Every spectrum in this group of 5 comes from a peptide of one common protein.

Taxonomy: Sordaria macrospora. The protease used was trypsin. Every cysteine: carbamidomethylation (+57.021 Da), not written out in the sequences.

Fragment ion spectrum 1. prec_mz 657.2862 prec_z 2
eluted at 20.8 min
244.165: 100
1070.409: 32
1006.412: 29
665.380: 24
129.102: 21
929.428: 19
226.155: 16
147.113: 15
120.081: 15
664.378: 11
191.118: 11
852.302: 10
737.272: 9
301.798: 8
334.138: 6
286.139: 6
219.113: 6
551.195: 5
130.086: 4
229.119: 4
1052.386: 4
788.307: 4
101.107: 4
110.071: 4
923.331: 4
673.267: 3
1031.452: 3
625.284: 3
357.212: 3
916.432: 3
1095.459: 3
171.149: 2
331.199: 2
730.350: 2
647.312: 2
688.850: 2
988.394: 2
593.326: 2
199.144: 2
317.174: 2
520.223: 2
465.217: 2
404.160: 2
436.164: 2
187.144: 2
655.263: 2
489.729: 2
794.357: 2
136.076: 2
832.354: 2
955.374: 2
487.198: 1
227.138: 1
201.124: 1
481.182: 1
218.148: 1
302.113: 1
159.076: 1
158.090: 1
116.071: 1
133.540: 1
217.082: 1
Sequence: FADWM(+15.99)CKDPK (99%)
Explained peaks:
147.113	y1
244.165	y2
647.312	y5
794.357	y6
1095.459	y8
219.113	b2
334.138	b3
520.223	b4
955.374	b7
1070.409	b8
129.102	y1-H2O
130.086	y1-NH3
226.155	y2-H2O
227.138	y2-NH3
730.350	y6-CH4SO
916.432	y7-CH4SO
1006.412	b8-CH4SO
1052.386	b8-H2O
191.118	a2
625.284	parent-CH4SO 2+
302.113	internal-DW
404.160	internal-CKD
551.195	internal-M(+15.99)CKD
101.107	immonium K
120.081	immonium F

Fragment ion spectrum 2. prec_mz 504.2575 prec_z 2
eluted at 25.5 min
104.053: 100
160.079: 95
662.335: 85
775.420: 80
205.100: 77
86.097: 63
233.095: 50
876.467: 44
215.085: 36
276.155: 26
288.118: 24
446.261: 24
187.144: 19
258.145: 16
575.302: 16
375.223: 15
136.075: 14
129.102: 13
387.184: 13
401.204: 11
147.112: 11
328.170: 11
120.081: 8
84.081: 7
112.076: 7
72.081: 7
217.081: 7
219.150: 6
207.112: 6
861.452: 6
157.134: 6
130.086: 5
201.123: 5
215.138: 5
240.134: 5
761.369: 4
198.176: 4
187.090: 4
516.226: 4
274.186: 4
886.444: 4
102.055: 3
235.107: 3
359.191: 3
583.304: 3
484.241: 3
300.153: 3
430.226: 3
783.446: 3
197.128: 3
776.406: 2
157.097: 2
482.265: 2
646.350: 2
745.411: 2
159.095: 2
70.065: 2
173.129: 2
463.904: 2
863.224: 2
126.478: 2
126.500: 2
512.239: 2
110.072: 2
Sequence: MTISEAVEK (99%)
Explained peaks:
147.112	y1
276.155	y2
375.223	y3
446.261	y4
575.302	y5
662.335	y6
775.420	y7
876.467	y8
233.095	b2
129.102	y1-H2O
130.086	y1-NH3
258.145	y2-H2O
430.226	y8-NH3 2+
215.085	b2-H2O
328.170	b3-H2O
205.100	a2
173.129	internal-IS-CO
187.144	internal-TI-CO
197.128	internal-TI-H2O
201.123	internal-IS
215.138	internal-TI
217.081	internal-SE
288.118	internal-SEA
300.153	internal-EAV
387.184	internal-SEAV
401.204	internal-ISEA
72.081	immonium V
84.081	immonium K-NH3
86.097	immonium L/I
102.055	immonium E
104.053	immonium M

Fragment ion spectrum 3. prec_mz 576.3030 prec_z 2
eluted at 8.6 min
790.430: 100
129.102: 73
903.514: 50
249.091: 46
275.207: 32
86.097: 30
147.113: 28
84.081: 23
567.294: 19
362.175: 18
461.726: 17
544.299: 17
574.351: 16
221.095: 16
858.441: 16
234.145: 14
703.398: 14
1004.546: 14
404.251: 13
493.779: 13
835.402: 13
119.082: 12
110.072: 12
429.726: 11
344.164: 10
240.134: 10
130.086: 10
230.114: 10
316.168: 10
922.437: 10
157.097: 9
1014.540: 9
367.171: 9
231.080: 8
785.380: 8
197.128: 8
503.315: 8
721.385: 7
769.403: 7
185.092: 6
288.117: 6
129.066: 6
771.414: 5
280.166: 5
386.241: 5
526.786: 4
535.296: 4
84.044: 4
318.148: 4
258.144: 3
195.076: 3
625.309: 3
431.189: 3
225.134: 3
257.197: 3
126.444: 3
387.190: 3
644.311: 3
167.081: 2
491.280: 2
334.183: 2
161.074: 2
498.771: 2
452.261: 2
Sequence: M(+15.99)TISEAVEKK (99%)
Explained peaks:
147.113	y1
275.207	y2
404.251	y3
503.315	y4
574.351	y5
703.398	y6
790.430	y7
903.514	y8
452.261	y8 2+
249.091	b2
362.175	b3
129.102	y1-H2O
130.086	y1-NH3
257.197	y2-H2O
386.241	y3-H2O
493.779	y9-H2O 2+
185.092	b2-CH4SO
231.080	b2-H2O
344.164	b3-H2O
431.189	b4-H2O
221.095	a2
334.183	a3
544.299	parent-CH4SO 2+
567.294	parent-H2O 2+
240.134	internal-EK-H2O
258.144	internal-EK
288.117	internal-SEA
387.190	internal-SEAV
84.044	immonium E-H2O
84.081	immonium K-NH3
86.097	immonium L/I

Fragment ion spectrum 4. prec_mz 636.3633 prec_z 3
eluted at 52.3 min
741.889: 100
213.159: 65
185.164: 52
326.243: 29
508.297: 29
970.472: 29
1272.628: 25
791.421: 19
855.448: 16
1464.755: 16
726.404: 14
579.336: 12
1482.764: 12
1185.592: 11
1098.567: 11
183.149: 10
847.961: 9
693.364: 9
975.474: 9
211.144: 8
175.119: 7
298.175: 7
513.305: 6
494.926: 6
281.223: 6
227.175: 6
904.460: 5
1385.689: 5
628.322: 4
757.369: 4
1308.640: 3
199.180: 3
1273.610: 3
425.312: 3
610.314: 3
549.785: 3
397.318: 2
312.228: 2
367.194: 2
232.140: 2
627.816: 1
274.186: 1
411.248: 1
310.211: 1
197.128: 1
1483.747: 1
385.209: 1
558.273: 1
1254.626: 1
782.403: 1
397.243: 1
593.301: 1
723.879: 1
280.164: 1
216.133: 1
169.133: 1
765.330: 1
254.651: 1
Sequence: VLIVPLSSKDEFAPHVR (99%)
Explained peaks:
175.119	y1
274.186	y2
411.248	y3
508.297	y4
254.651	y4 2+
579.336	y5
726.404	y6
855.448	y7
970.472	y8
1098.567	y9
549.785	y9 2+
1185.592	y10
593.301	y10 2+
1272.628	y11
693.364	y12 2+
1482.764	y13
741.889	y13 2+
791.421	y14 2+
847.961	y15 2+
213.159	b2
326.243	b3
425.312	b4
1254.626	y11-H2O
627.816	y11-H2O 2+
1464.755	y13-H2O
185.164	a2
397.318	a4
169.133	internal-VP-CO
183.149	internal-PL-CO
197.128	internal-VP
199.180	internal-LI-CO
211.144	internal-PL
216.133	internal-SK
227.175	internal-LI
280.164	internal-PLS-H2O
298.175	internal-PLS
310.211	internal-IVP
385.209	internal-PLSS
397.243	internal-VPLS
513.305	internal-PLSSK

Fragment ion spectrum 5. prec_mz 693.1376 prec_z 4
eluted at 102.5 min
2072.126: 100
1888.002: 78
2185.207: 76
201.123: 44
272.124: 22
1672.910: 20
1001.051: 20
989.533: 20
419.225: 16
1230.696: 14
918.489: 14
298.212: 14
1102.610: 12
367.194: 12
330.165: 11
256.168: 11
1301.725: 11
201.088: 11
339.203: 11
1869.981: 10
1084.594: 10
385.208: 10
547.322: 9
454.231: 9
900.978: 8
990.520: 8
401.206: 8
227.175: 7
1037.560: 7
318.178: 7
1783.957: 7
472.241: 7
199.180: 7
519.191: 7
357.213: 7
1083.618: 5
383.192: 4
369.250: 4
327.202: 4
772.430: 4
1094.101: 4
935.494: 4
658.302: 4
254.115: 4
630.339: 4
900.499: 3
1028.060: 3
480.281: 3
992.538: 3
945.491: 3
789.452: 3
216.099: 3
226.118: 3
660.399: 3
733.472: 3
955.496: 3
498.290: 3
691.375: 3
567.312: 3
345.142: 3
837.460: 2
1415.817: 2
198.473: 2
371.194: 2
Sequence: TVEAAILALSQEELAKLAEELKTNGK (99%)
Explained peaks:
318.178	y3
419.225	y4
547.322	y5
660.399	y6
789.452	y7
918.489	y8
989.533	y9
1102.610	y10
1230.696	y11
1301.725	y12
772.430	y14 2+
1672.910	y15
900.978	y16 2+
1888.002	y17
1001.051	y18 2+
2072.126	y19
691.375	y19 3+
2185.207	y20
201.123	b2
330.165	b3
401.206	b4
472.241	b5
1084.594	y10-H2O
1783.957	y16-NH3
1869.981	y17-H2O
935.494	y17-H2O 2+
992.538	y18-NH3 2+
1028.060	y19-NH3 2+
383.192	b4-H2O
454.231	b5-H2O
567.312	b6-H2O
199.180	internal-IL-CO
201.088	internal-EA
216.099	internal-SQ
227.175	internal-IL
254.115	internal-EAA-H2O
256.168	internal-AAI
272.124	internal-EAA
298.212	internal-AIL
345.142	internal-SQE
369.250	internal-AAIL
371.194	internal-VEAA
385.208	internal-EAAI

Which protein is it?
glycine--tRNA ligase (SMACR_08842, A0A8S8ZGD1).

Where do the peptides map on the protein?
FADWMCKDPK (162-171), MTISEAVEK (384-392), MTISEAVEKK (384-393), TVEAAILALSQEELAKLAEELKTNGK (508-533), VLIVPLSSKDEFAPHVR (613-629).

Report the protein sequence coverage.
Coverage: 63 of 733 residues, 9%.